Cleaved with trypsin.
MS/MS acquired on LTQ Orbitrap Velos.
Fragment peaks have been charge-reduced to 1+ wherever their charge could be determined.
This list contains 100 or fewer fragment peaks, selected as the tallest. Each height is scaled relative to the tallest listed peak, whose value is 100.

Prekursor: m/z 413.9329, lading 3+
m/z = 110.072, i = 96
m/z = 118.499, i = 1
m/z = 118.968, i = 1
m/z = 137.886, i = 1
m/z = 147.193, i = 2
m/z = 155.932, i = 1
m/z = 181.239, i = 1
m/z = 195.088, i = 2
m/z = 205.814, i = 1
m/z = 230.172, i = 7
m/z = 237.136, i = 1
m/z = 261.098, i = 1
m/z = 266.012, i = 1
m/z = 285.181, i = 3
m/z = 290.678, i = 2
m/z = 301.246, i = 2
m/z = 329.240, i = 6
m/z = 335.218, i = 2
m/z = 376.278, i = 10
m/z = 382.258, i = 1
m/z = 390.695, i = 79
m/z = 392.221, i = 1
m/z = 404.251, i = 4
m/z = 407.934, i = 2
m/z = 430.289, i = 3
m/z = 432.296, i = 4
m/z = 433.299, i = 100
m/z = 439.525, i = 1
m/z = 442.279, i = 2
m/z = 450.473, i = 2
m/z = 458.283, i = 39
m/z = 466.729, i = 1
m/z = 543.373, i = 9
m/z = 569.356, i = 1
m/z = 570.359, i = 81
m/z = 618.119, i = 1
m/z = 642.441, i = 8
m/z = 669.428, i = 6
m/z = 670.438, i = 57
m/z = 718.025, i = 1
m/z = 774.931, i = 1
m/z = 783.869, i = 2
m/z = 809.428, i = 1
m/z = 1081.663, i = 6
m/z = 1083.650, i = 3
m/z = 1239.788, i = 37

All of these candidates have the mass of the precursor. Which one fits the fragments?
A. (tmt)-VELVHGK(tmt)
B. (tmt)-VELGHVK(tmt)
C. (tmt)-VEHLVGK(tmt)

A fits best. b and y ions matched in the spectrum: 9 for A, 5 for B and 5 for C.

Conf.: very strong
Peaks accounted for:
110.07  immonium H
195.09  int. HG
230.17  whole tag
237.14  int. VH
301.25  a1
329.24  b1
335.22  y4++
376.28  y1
404.25  b5++
407.93  parent-H2O+++
430.29  a2
433.30  y2
458.28  b2
543.37  a3
570.36  y3
642.44  a4
669.43  y4
670.44  b4
1239.79  parent